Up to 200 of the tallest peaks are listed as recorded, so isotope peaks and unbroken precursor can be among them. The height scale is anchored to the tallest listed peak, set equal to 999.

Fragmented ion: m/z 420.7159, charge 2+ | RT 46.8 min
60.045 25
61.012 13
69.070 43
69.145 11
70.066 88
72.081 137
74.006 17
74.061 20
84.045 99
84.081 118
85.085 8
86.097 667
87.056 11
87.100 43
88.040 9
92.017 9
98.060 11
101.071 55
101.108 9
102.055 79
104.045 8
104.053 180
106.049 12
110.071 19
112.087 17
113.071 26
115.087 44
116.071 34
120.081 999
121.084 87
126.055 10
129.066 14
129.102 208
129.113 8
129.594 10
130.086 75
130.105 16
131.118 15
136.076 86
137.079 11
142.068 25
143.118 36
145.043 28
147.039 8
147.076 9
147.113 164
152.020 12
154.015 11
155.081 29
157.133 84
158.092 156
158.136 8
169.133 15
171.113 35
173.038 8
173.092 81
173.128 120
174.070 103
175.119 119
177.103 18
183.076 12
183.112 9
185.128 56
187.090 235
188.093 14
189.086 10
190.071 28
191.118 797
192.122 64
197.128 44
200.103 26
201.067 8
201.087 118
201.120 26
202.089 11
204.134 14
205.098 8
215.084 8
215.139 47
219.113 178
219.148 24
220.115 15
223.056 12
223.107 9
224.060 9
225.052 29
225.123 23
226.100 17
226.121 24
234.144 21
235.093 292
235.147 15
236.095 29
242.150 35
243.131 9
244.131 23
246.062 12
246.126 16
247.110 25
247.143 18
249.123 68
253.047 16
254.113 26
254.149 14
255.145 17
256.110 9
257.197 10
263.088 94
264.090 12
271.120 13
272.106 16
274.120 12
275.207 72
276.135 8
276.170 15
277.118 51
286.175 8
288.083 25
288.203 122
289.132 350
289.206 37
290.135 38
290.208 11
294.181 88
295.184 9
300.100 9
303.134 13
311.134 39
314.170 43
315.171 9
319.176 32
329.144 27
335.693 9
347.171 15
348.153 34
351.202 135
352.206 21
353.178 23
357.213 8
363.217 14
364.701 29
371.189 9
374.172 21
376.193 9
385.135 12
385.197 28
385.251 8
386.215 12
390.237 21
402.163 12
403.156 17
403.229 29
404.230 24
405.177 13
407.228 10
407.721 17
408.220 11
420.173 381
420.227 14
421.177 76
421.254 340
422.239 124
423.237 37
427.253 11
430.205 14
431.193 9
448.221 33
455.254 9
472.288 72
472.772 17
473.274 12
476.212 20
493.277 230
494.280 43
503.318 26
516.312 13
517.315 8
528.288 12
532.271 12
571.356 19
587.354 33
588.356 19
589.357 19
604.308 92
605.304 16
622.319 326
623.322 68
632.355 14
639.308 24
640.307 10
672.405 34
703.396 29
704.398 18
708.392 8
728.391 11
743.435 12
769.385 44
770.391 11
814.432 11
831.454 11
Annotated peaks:
- 84.05: imm(E-H2O)
- 84.08: imm(K-NH3)
- 85.09: imm(K-NH3) isotope
- 101.11: imm(K)
- 102.06: imm(E)
- 120.08: imm(F)
- 121.08: imm(F) isotope
- 129.10: y1-H2O+
- 130.09: y1-NH3+
- 147.11: y1+
- 191.12: a2+
- 192.12: a2+ isotope
- 200.10: int. AAG
- 219.11: b2+
- 220.12: b2+ isotope
- 247.14: y5++
- 276.14: int. AGF
- 276.17: y2-H2O+
- 294.18: y2+
- 295.18: y2+ isotope
- 329.14: int. EAAG
- 347.17: int. AAGF
- 348.15: b3+
- 351.20: y3+
- 352.21: y3+ isotope
- 376.19: y7-H2O++
- 385.20: y7++
- 404.23: y4-H2O+
- 493.28: y5+
- 494.28: y5+ isotope
- 604.31: y6-H2O+
- 622.32: y6+
- 623.32: y6+ isotope
- 769.39: y7+
- 770.39: y7+ isotope
Sequence: AFEAAGFK, 99%
PTMs: none | Chemical formula: C40H57N9O11 | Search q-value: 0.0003 | Source protein: Uncharacterized protein (PBR_2486, D8DZC6) | Species: Segatella baroniae
Likely interfering peptide: IAELQAELDKK, 3+, precursor 419.91. Ions: b2+ 185.13, y2+ 275.21, b3+ 314.17, y3+ 390.24, b4+ 427.25, y4+ 503.32, y6+ 703.40, y7+ 831.45

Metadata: Taxonomy: Segatella baroniae B14. The protease used was trypsin. Instrument and fragmentation method: Q Exactive HF, HCD.